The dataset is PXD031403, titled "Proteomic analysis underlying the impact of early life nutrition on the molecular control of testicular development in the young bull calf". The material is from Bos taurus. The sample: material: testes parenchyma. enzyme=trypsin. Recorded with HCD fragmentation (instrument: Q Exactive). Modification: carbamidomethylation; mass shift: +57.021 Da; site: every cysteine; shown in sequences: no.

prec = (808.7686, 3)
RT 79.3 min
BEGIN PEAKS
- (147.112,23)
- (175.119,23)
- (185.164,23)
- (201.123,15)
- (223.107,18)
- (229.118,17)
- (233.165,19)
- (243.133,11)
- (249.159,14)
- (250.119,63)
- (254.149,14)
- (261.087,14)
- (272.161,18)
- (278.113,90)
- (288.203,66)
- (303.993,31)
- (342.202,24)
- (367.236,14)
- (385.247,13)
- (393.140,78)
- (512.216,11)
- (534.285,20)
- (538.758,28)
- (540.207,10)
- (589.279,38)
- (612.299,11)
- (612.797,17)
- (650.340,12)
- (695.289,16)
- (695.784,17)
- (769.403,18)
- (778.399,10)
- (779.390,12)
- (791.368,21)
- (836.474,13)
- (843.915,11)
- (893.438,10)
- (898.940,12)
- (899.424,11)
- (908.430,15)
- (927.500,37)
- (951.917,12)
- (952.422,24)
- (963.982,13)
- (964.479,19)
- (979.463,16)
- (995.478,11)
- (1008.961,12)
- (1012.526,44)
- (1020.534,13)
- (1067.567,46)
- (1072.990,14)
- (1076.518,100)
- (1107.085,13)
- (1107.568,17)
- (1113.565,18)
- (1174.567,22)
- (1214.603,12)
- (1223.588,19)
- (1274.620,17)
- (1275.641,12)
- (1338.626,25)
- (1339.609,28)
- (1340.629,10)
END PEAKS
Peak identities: 175.119 = y1, 288.203 = y2, 927.500 = y7, 1113.565 = y9, 1214.603 = y10, 963.982 = y16++, 1020.534 = y17++, 272.161 = b3, 385.247 = b4, 898.940 = y15-NH3++, 254.149 = b3-H2O, 367.236 = b4-H2O, 964.479 = y16++ isotope
Call: IGTILIQTNQQTGEPELHYLR [0.90]
Error: +1.3 ppm | Backbone bonds with an ion: 8 of 20 | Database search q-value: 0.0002 | Taxon: Bos taurus | Order taken from the database: I1-T3, I6-Q11, G13-E14, P15-Y19
Probably co-isolated: NYDFPAEM[Oxidation]TGLWR, 2+, precursor 808.37. Ions: 278.113 = b2, 393.140 = b3, 540.207 = b4, 779.390 = y6, 908.430 = y7, 979.463 = y8, 1076.518 = y9, 1223.588 = y10